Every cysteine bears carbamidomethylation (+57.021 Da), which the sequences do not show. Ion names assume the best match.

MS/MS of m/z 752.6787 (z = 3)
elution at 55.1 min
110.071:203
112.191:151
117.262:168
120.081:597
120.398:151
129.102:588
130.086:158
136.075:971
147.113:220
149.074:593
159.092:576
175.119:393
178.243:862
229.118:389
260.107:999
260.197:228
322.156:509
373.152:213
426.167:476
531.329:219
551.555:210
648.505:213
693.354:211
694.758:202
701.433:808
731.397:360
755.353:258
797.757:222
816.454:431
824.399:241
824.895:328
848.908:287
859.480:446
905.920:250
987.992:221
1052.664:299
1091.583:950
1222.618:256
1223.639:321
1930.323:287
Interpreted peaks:
  120.08 Imm-F
  129.10 y1-18
  130.09 y1-17
  136.08 Imm-Y
  147.11 y1
  159.09 Imm-W
  229.12 internal LD
  260.11 b2
  260.20 y2
  426.17 internal YFD
  531.33 y4
  693.35 y12^2+
  701.43 y6
  816.45 y7
  824.40 y14^2+
  824.90 y14^2+ 13C
  905.92 y15^2+
  1091.58 y10
  1222.62 y11
Plausible peptides:
1) MQWYFDYMGAFDGLDRLK [99%]
Modified residues: none | Theoretical neutral mass: 2255.0180 Da | Explained intensity: 58% | Backbone bonds with an ion: 11 of 17

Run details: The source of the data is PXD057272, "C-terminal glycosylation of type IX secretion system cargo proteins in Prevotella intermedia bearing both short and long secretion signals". The sample material stems from Prevotella intermedia ATCC 25611 = DSM 20706. Sample conditions: strain: ATCC 25611; medium: brain-heart infusion and tryptic soy broth with hemin, vitamin K and cysteine; time: 24 h growth. Proteolysis was carried out with trypsin. Data acquired on Orbitrap Fusion Lumos.